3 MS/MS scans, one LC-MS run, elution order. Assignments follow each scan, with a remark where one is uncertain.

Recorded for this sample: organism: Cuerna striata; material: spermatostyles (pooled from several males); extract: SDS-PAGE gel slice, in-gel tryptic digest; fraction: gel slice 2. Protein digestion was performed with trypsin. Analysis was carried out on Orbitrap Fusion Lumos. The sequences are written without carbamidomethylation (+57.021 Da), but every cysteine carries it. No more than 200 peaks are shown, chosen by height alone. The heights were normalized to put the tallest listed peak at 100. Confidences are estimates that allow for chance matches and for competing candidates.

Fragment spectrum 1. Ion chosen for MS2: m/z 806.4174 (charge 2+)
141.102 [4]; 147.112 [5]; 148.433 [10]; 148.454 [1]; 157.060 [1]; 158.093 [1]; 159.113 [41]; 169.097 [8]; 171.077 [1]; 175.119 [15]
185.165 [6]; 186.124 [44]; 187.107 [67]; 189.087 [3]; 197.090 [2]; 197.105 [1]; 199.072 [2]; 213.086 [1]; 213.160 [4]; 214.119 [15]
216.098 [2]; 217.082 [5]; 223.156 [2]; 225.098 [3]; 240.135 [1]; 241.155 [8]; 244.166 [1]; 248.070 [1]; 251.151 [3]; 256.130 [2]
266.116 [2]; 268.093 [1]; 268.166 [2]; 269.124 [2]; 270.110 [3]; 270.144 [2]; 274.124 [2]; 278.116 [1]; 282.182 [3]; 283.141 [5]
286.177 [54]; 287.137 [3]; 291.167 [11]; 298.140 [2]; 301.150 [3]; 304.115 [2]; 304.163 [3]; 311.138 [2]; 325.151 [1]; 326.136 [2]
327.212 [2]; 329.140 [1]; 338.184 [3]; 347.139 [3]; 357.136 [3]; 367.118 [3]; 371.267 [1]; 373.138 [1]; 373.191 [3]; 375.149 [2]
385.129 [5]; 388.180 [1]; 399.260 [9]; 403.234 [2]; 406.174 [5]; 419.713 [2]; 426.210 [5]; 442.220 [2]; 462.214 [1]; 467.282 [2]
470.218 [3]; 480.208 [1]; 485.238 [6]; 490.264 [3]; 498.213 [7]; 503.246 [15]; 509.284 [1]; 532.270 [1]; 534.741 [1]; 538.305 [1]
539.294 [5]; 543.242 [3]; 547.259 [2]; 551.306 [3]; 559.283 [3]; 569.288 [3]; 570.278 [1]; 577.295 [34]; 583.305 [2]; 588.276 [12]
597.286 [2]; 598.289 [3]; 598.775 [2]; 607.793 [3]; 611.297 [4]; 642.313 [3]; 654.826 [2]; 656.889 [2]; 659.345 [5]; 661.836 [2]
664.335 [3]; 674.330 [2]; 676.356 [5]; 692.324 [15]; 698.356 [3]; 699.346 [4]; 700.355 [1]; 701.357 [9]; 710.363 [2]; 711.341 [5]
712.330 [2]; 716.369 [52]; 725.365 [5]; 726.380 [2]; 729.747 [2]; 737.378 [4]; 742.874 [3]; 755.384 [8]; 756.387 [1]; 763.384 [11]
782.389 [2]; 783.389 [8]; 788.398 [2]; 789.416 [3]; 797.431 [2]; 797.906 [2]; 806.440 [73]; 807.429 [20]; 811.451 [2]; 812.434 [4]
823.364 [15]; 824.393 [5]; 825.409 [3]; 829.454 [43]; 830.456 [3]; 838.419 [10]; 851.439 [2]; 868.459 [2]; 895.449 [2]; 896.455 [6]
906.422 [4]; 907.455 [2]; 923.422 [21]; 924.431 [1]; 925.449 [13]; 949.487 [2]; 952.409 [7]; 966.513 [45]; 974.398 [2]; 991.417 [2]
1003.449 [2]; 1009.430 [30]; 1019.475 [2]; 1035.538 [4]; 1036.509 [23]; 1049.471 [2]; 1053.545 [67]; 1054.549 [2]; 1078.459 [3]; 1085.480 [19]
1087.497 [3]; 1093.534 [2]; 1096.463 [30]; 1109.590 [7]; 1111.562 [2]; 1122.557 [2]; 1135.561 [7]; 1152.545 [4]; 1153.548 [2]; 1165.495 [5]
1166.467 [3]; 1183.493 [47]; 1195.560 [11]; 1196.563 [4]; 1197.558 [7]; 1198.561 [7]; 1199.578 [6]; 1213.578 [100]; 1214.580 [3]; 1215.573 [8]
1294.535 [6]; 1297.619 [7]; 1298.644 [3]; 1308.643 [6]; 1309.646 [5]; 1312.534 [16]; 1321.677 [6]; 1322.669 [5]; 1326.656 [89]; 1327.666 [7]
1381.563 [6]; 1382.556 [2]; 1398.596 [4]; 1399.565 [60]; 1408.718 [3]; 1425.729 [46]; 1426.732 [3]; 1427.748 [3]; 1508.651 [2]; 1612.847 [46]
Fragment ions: 147.112 -> y1, 159.113 -> a2, 169.097 -> b2-H2O, 185.165 -> internal VL-CO, 187.107 -> b2, 197.105 -> internal SH-CO, 213.086 -> internal PD, 213.160 -> internal VL, 223.156 -> internal HL-CO, 225.098 -> internal SH, 248.070 -> internal CS, 251.151 -> internal HL, 268.166 -> b3-H2O, 270.110 -> internal PDG, 274.124 -> internal LC, 286.177 -> b3, 291.167 -> y3, 327.212 -> internal LGR, 338.184 -> internal SHL, 367.118 -> internal CSH-H2O, 371.267 -> a4, 373.191 -> internal VLC, 385.129 -> internal CSH, 388.180 -> y4-H2O, 399.260 -> b4, 426.210 -> internal GRPD, 485.238 -> y5-H2O, 498.213 -> internal LCSH, 503.246 -> y5, 598.289 -> y11-H2O^2, 598.775 -> y11-NH3^2, 642.313 -> y6-NH3, 654.826 -> y12-H2O^2, 659.345 -> y6, 698.356 -> y7-H2O, 699.346 -> y7-NH3, 700.355 -> y7-NH3 13C, 716.369 -> y7, 755.384 -> a7, 756.387 -> a7 13C, 783.389 -> b7, 797.906 -> prec-NH3^2, 811.451 -> y8-H2O, 812.434 -> y8-NH3, 829.454 -> y8, 830.456 -> y8 13C, 896.455 -> b8, 949.487 -> y9-NH3, 966.513 -> y9, 1035.538 -> y10-H2O, 1036.509 -> y10-NH3, 1053.545 -> y10, 1054.549 -> y10 13C, 1109.590 -> b10, 1195.560 -> y11-H2O, 1196.563 -> y11-H2O 13C, 1213.578 -> y11, 1214.580 -> y11 13C, 1308.643 -> y12-H2O, 1309.646 -> y12-H2O 13C, 1321.677 -> b12, 1322.669 -> b12 13C, 1326.656 -> y12, 1327.666 -> y12 13C, 1408.718 -> y13-NH3, 1425.729 -> y13, 1426.732 -> y13 13C
Best candidate: SVVLCSHLGRPDGSK
Assignment confidence: 99%
Modifications: only the fixed ones; Intensity explained: 50%; Precursor neutral mass: 1610.820 Da

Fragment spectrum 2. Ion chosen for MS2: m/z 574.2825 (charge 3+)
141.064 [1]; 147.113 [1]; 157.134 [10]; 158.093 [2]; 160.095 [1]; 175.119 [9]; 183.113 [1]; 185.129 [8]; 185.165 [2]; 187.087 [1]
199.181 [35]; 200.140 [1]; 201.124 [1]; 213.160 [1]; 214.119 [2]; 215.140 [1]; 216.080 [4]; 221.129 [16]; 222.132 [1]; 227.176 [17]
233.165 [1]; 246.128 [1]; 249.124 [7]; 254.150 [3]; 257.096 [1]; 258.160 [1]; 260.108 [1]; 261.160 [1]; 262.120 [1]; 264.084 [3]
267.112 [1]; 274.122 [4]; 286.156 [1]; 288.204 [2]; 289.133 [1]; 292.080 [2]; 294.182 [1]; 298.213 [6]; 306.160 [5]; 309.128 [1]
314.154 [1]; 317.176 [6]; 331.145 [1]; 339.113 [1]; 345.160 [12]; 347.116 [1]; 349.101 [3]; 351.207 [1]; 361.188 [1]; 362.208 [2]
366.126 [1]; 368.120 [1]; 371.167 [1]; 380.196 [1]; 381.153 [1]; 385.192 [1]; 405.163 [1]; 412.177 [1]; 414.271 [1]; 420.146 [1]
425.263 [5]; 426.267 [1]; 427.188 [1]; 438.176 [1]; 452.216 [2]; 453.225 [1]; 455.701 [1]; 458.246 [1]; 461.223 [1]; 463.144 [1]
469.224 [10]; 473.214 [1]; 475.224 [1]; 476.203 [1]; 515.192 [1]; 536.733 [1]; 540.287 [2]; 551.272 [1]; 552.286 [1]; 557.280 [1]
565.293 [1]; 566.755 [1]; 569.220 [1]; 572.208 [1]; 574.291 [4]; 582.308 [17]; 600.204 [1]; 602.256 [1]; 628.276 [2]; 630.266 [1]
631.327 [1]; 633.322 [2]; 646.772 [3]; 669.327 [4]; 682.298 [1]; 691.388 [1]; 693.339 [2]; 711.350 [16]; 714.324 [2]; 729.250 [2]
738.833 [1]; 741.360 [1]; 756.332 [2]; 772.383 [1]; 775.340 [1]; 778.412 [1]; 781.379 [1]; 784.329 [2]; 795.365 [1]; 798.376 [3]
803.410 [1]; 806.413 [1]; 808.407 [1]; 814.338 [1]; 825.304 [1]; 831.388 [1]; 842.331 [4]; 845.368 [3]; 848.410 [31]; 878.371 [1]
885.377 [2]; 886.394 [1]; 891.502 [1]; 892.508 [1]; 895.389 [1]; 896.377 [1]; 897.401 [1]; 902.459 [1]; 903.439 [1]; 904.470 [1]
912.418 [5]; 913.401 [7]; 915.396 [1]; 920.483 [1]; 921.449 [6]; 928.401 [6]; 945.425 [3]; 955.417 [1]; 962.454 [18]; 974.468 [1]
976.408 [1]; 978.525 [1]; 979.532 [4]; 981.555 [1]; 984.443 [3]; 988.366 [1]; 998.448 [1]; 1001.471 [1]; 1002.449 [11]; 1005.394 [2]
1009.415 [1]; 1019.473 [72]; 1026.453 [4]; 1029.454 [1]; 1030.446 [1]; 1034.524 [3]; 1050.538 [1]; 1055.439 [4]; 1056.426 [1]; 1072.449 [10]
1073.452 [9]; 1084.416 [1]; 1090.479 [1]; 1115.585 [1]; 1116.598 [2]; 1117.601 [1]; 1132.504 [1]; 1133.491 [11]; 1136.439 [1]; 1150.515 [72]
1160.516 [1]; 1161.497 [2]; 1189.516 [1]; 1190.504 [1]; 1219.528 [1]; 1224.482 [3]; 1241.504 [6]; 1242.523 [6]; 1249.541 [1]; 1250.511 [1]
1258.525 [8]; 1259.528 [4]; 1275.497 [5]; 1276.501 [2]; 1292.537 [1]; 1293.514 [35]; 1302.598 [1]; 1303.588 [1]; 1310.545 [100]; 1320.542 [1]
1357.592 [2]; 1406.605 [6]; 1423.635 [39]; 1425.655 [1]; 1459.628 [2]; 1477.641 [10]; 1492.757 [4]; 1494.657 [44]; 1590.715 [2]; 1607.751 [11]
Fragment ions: 157.134 -> internal LA-CO, 158.093 -> y1-NH3, 175.119 -> y1, 185.129 -> internal LA, 199.181 -> a2, 227.176 -> b2, 246.128 -> internal LC-CO, 264.084 -> internal CM-CO, 267.112 -> internal HE, 274.122 -> internal LC, 289.133 -> y2-NH3, 292.080 -> internal CM, 298.213 -> b3, 306.160 -> y2, 309.128 -> internal GNH, 345.160 -> internal ALC, 349.101 -> internal CMG, 380.196 -> internal HEL, 381.153 -> internal NHE, 405.163 -> internal LCM, 438.176 -> internal GNHE, 458.246 -> internal LALC, 463.144 -> internal CMGN, 469.224 -> y3, 473.214 -> y7-NH3^2, 476.203 -> internal ALCM, 566.755 -> y9-H2O^2, 582.308 -> y4, 646.772 -> y10-H2O^2, 693.339 -> y5-H2O, 711.350 -> y5, 738.833 -> y12-H2O^2, 831.388 -> y6-NH3, 848.410 -> y6, 945.425 -> y7-NH3, 962.454 -> y7, 1001.471 -> y8-H2O, 1002.449 -> y8-NH3, 1019.473 -> y8, 1132.504 -> y9-H2O, 1133.491 -> y9-NH3, 1150.515 -> y9, 1292.537 -> y10-H2O, 1293.514 -> y10-NH3, 1310.545 -> y10, 1406.605 -> y11-NH3, 1423.635 -> y11, 1477.641 -> y12-NH3, 1494.657 -> y12, 1590.715 -> y13-NH3, 1607.751 -> y13
Best candidate: ILALCMGNHELYMR
Assignment confidence: 65%
Other possibilities: ILAICMGNHELYMR (confidence 30%)
These differ only by I and L, which have the same mass.
Precursor neutral mass: 1719.826 Da

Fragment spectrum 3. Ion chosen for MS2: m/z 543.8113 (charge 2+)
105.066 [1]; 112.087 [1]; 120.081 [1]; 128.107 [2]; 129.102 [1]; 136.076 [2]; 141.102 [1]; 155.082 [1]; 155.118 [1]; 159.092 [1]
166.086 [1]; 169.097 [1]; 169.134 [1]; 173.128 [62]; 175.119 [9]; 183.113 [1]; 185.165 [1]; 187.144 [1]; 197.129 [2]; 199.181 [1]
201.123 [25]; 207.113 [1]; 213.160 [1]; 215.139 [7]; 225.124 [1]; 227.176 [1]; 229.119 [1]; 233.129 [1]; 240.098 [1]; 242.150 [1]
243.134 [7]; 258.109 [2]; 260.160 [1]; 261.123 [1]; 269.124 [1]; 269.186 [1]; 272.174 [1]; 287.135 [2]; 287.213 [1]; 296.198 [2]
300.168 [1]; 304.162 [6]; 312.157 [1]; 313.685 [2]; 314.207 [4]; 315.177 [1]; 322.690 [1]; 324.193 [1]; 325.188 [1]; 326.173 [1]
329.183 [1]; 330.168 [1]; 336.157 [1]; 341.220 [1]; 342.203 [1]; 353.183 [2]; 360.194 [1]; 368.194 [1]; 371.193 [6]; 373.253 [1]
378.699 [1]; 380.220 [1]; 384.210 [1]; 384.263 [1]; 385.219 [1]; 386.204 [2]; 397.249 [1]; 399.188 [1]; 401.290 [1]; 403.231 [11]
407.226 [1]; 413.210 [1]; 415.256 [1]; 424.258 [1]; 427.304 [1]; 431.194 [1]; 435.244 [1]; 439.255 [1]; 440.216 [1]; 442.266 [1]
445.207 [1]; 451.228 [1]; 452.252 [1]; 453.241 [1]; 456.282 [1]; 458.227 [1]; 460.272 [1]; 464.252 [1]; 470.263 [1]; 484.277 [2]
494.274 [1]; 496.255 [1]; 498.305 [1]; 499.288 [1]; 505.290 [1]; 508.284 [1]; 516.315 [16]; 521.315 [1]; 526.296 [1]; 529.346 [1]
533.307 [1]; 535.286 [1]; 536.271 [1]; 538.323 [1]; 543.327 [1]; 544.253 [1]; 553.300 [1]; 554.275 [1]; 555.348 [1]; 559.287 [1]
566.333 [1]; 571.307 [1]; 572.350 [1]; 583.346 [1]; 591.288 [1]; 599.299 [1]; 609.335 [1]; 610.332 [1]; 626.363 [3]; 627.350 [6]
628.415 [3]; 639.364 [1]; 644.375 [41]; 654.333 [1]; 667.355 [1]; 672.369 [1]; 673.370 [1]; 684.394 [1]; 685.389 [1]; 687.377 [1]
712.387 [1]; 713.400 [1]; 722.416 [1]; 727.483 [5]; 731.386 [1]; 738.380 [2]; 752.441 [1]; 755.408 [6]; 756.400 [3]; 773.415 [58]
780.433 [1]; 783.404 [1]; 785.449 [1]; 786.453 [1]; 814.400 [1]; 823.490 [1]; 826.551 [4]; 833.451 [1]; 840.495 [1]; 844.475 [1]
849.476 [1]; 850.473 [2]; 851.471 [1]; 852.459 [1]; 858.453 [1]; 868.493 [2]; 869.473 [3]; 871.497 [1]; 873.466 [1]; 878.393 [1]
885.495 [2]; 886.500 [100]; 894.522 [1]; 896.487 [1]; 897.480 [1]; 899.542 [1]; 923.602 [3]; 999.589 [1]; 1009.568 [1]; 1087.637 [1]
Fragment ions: 129.102 -> y1-H2O, 173.128 -> a2, 183.113 -> b2-H2O, 199.181 -> internal LL-CO, 201.123 -> b2, 227.176 -> internal LL, 242.150 -> internal LQ, 296.198 -> b3-H2O, 314.207 -> b3, 329.183 -> y3-H2O, 330.168 -> y3-NH3, 378.699 -> y7-NH3^2, 424.258 -> b4-H2O, 435.244 -> y8-NH3^2, 442.266 -> b4, 627.350 -> y6-H2O, 722.416 -> b7-H2O, 755.408 -> y7-H2O, 773.415 -> y7, 868.493 -> y8-H2O, 869.473 -> b8, 886.500 -> y8, 999.589 -> y9
Best candidate: SLLQALNEAK
Assignment confidence: 35%
Precursor neutral mass: 1085.608 Da
Likely interfering peptide: YPVVVQILR, 2+, precursor 543.84. Ions: 175.119 -> y1, 261.123 -> b2, 360.194 -> b3, 401.290 -> y3, 529.346 -> y4, 628.415 -> y5, 727.483 -> y6, 826.551 -> y7, 923.602 -> y8